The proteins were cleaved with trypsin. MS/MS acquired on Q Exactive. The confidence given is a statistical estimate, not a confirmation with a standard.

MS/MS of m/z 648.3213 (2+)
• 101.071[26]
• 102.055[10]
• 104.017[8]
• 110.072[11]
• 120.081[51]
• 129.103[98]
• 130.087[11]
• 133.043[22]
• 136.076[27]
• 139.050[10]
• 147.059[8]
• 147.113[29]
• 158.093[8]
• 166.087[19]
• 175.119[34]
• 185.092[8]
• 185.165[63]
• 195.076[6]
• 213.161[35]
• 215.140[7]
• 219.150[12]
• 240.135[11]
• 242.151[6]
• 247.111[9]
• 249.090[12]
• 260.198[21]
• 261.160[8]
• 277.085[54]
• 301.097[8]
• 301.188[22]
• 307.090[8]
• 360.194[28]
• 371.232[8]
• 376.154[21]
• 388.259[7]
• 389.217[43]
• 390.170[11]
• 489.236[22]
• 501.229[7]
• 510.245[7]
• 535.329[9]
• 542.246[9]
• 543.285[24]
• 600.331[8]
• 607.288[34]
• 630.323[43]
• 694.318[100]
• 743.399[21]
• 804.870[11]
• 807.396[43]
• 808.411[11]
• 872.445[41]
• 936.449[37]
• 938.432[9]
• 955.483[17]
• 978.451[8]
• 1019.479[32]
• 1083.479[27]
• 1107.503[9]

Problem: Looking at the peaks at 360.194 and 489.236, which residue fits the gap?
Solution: The match is glutamate (E): gap 129.042, residue mass 129.043.

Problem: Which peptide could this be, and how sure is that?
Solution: LVM[Oxidation]ELSGEM[Oxidation]VR
Chance of being right: 99%

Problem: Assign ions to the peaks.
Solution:
| m/z | ion |
|---|---|
| 694.318 | y6 |
| 185.165 | a2 |
| 630.323 | y6-CH4SO |
| 807.396 | y7 |
| 872.445 | y8-CH4SO |
| 936.449 | y8 |
| 213.161 | b2 |
| 607.288 | y5 |
| 175.119 | y1 |
| 1019.479 | y9-CH4SO |
| 360.194 | b3 |
| 1083.479 | y9 |
| 543.285 | y5-CH4SO |
| 489.236 | b4 |
| 743.399 | y7-CH4SO |
| 376.154 | int(VM[Oxidation]E) |
| 390.170 | int(M[Oxidation]EL) |
| 102.055 | E immonium |
| 542.246 | y9(2+) |
| 158.093 | y1-NH3 |
| 510.245 | y9-CH4SO(2+) |

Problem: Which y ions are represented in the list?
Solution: y1, y5, y6, y7, y8 and y9.

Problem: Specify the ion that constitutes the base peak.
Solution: At m/z 694.318: y6, corresponding to the last 6 residues (SGEMVR), charge 1+.

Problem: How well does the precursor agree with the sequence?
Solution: The theoretical value, m/z 648.3203, yields a relative error of +1.5 ppm.

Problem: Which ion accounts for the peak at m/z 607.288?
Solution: m/z 607.288 represents y5, namely the last 5 residues (GEMVR), charge 1+.